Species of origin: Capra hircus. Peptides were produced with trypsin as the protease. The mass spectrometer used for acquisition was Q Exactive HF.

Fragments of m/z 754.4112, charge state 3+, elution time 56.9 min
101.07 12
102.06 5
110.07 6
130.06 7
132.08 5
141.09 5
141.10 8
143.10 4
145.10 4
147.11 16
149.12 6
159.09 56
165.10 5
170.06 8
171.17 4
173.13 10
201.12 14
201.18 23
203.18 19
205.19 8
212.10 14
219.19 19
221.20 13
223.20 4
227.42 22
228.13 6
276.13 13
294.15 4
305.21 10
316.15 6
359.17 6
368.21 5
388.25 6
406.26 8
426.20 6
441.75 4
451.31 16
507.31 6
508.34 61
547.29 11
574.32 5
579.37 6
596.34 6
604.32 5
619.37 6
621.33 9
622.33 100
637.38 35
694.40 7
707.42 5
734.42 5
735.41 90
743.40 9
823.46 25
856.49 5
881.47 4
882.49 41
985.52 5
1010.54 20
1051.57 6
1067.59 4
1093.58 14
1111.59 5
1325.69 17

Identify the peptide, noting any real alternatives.
1) [+304.2054]-TTDIFQTVDLWEGK[+304.2054], probability 99%

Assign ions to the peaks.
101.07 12 immonium Q
102.06 5 immonium E
110.07 6 unknown
130.06 7 unknown
132.08 5 unknown
141.09 5 unknown
141.10 8 unknown
143.10 4 unknown
145.10 4 unknown
147.11 16 unknown
149.12 6 unknown
159.09 56 immonium W
165.10 5 unknown
170.06 8 unknown
171.17 4 unknown
173.13 10 int. TV-CO
201.12 14 int. TV
201.18 23 unknown
203.18 19 unknown
205.19 8 unknown
212.10 14 unknown
219.19 19 unknown
221.20 13 unknown
223.20 4 unknown
227.42 22 unknown
228.13 6 unknown
276.13 13 int. FQ
294.15 4 unknown
305.21 10 intact tag
316.15 6 int. TVD
359.17 6 unknown
368.21 5 unknown
388.25 6 unknown
406.26 8 b(1)
426.20 6 unknown
441.75 4 unknown
451.31 16 y(1)
507.31 6 unknown
508.34 61 y(2)
547.29 11 unknown
574.32 5 unknown
579.37 6 unknown
596.34 6 unknown
604.32 5 b(3)-H2O
619.37 6 y(3)-H2O
621.33 9 unknown
622.33 100 b(3)
637.38 35 y(3)
694.40 7 unknown
707.42 5 a(4)
734.42 5 unknown
735.41 90 b(4)
743.40 9 unknown
823.46 25 y(4)
856.49 5 unknown
881.47 4 unknown
882.49 41 b(5)
985.52 5 unknown
1010.54 20 b(6)
1051.57 6 y(6)
1067.59 4 unknown
1093.58 14 b(7)-H2O
1111.59 5 b(7)
1325.69 17 b(9)

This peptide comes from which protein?
Calponin-homology (CH) domain-containing protein (A0A8C2N4P1), residues 107 to 120 (shared; other genes: 5).